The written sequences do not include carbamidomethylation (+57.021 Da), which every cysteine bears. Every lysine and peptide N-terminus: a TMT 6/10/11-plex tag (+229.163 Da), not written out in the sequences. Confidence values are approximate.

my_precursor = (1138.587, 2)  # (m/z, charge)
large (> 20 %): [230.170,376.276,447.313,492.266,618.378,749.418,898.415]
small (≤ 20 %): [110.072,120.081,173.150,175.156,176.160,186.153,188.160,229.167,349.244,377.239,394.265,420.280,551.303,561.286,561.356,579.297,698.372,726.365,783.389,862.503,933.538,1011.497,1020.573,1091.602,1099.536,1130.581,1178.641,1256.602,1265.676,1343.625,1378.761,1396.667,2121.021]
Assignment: FDSFGDLSSASAIMGNAK
Estimated confidence: very strong
Monoisotopic mass: 2275.1560 Da; Share of listed intensity explained: 90%; Observed mass: 2275.159 Da
Annotation: 120.08 Imm-F; 230.17 tag ion; 349.24 a1; 376.28 y1; 377.24 b1; 447.31 y2; 492.27 b2; 551.30 a3; 561.29 b3-H2O; 561.36 y3; 579.30 b3; 618.38 y4; 698.37 a4; 726.37 b4; 749.42 y5; 783.39 b5; 862.50 y6; 898.42 b6; 933.54 y7; 1011.50 b7; 1020.57 y8; 1091.60 y9; 1178.64 y10; 1256.60 b10; 1265.68 y11; 1343.63 b11; 1378.76 y12; 1396.67 b12-H2O

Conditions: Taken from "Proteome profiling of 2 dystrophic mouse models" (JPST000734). Organism: Mus musculus. The sample: strain: C57BL/6 background; material: tibialis anterior muscle; health: mixed: healthy and Duchenne muscular dystrophy models; multiplexed genotypes: wild type, mdx, mdx52 (3 mice each); fraction: IEF fraction 21. Digestion enzyme: trypsin. MS2 spectra: HCD, acquired on Q Exactive.